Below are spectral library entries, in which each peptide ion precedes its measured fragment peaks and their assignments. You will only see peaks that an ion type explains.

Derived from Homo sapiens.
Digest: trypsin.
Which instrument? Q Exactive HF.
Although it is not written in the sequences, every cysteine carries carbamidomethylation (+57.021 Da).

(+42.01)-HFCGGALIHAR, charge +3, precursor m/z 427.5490
110.071(29%) = H immonium
120.081(38%) = F immonium
152.082(48%) = a1+
175.119(36%) = y1+
180.077(7%) = b1+
192.112(16%) = y3++
246.156(26%) = y2+
309.134(12%) = b2-H2O+
327.146(17%) = b2+
366.188(10%) = y3-NH3+
383.215(100%) = y3+
496.298(65%) = y4+
583.205(11%) = b5-H2O+
601.218(23%) = b5+
609.379(19%) = y5+
644.259(9%) = a6+
654.244(21%) = b6-H2O+
672.256(52%) = b6+
737.445(7%) = y7+
785.340(20%) = b7+
794.463(15%) = y8+
How sure: high, 85%

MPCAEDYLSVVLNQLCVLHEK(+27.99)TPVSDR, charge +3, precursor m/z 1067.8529
230.097(15%) = int(PC-CO)
251.102(13%) = int(DY-CO)
258.090(38%) = int(PC)
279.097(14%) = int(DY)
329.128(28%) = int(PCA)
356.193(17%) = int(LNQ)
377.177(30%) = y3+
389.131(70%) = b3+
458.170(62%) = int(PCAE)
460.168(42%) = b4+
573.198(47%) = int(PCAED)
573.299(88%) = y5+
589.214(28%) = b5+
674.347(32%) = y6+
686.226(14%) = b6-H2O+
704.240(36%) = b6+
736.264(18%) = int(PCAEDY)
830.437(36%) = y7+
839.309(16%) = a7+
867.298(26%) = b7+
912.457(21%) = y15++
959.485(58%) = y8+
968.999(32%) = y16++
980.388(20%) = b8+
1018.535(41%) = y17++
1024.169(17%) = y26+++
1096.536(100%) = y9+
1111.587(54%) = y19++
1148.484(14%) = b10-H2O+
1166.495(18%) = b10+
1168.138(36%) = y20++
1209.617(56%) = y10+
1247.560(14%) = b11-H2O+
1249.640(27%) = y21++
1265.557(14%) = b11+
1307.163(22%) = y22++
1308.667(30%) = y11+
1371.685(26%) = y23++
1407.198(14%) = y24++
1468.734(41%) = y12+
1487.229(14%) = y25++
1581.799(20%) = y13+
1823.904(21%) = y15+
1936.990(18%) = y16+
How sure: high, 90%